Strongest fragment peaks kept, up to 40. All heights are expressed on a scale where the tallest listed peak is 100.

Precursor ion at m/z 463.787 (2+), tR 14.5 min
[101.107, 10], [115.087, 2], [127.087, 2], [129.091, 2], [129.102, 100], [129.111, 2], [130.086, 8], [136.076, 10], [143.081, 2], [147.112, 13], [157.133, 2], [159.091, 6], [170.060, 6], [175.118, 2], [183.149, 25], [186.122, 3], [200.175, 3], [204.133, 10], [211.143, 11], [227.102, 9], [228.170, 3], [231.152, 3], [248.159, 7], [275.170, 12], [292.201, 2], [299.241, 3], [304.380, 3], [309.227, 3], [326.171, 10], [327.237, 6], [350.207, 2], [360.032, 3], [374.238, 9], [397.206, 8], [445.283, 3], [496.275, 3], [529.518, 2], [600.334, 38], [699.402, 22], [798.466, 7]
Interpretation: KVVPEVAGK (firm)
Calculated monoisotopic mass: 925.5597 Da; Share of listed intensity explained: 77%; Backbone bonds with an ion: 7 of 8; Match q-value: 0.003; Precursor neutral mass: 925.559 Da; Stretches of unproven order: P4-E5
Peak labels:
mz,ion
101.11,a1
129.10,y1-H2O
130.09,y1-NH3
147.11,y1
186.12,y2-H2O
200.18,a2
204.13,y2
211.14,b2-NH3
227.10,int(PE)
228.17,b2
275.17,y3
299.24,a3
309.23,b3-H2O
326.17,int(VPE)
327.24,b3
350.21,y7++
374.24,y4
397.21,int(PEVA)
600.33,y6
699.40,y7
798.47,y8

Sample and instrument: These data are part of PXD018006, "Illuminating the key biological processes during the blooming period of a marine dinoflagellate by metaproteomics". The specimen is from Prorocentrum donghaiense. Metaproteomic comparison of field-collected cells of the bloom-forming marine dinoflagellate Prorocentrum donghaiense at non-bloom, mid-bloom and late-bloom stages, asking how high biomass growth is sustained under low CO2 and inorganic nutrients. The deposited runs appear to be high-pH fractions of peptide samples. Conditions of this sample: material: cells (field phytoplankton); setting: coastal sea, dinoflagellate bloom area; extract: tryptic peptides, high-pH reversed-phase fraction. Cleaved with trypsin. For these measurements the instrument was Q Exactive HF and fragmentation was done by HCD.